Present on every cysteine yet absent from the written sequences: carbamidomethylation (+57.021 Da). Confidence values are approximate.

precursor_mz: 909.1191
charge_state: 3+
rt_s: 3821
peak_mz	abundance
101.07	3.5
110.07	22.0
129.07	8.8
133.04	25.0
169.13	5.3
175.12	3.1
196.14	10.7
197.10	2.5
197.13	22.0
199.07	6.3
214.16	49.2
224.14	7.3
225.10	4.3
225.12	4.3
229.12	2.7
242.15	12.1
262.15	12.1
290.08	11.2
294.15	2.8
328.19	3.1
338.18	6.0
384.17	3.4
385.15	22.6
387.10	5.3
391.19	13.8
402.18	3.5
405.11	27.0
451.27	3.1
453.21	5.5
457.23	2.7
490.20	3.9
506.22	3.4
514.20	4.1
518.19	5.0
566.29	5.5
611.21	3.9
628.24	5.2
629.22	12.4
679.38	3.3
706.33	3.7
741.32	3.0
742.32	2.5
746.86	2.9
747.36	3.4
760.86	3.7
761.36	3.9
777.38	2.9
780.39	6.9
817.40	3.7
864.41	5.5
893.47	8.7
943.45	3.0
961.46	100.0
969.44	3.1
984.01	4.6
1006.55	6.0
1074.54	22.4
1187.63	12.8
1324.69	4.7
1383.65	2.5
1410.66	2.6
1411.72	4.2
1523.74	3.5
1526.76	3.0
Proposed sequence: QICEDILDVLDSHLIPSATVDESR
Est. probability: 0.99
Runners-up: none
Elemental formula: C115H189N31O43S
Monoisotopic mass: 2724.3276 Da
Backbone bonds with an ion: 16 of 23
Neutral mass: 2724.335 Da
Fragment matches:
101.07 → a1
110.07 → immonium H
133.04 → immonium C(cam)
175.12 → y1
197.10 → SH-28 internal
214.16 → a2
224.14 → b2-18
225.10 → SH internal
225.12 → b2-17
229.12 → DI internal
242.15 → b2
262.15 → y2
290.08 → CE internal
294.15 → y5-18^2+
328.19 → LDV internal
338.18 → SHL internal
384.17 → b3-18
385.15 → b3-17
387.10 → CED-18 internal
391.19 → y3
402.18 → b3
405.11 → CED internal
451.27 → SHLI internal
453.21 → LDSH internal
457.23 → DILD internal
506.22 → y4
514.20 → b4-17
518.19 → ICED internal
628.24 → b5-18
629.22 → b5-17
706.33 → y6
741.32 → b6-18
742.32 → b6-17
760.86 → b13-18^2+
761.36 → b13-18^2+ iso1
777.38 → y7
817.40 → b14-18^2+
864.41 → y8
943.45 → y9-18
961.46 → y9
969.44 → b8-18
984.01 → y18^2+
1074.54 → y10
1187.63 → y11
1324.69 → y12
1383.65 → b12-18
1411.72 → y13
1526.76 → y14

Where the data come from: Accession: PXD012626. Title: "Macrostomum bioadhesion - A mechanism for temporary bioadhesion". The specimen is from Macrostomum lignano. Experimental condition: strain: DV1; material: tail tissue; extract: deglycosylated. Protein cleavage by trypsin. The fragmentation method was HCD, and the measurements were made on Q Exactive.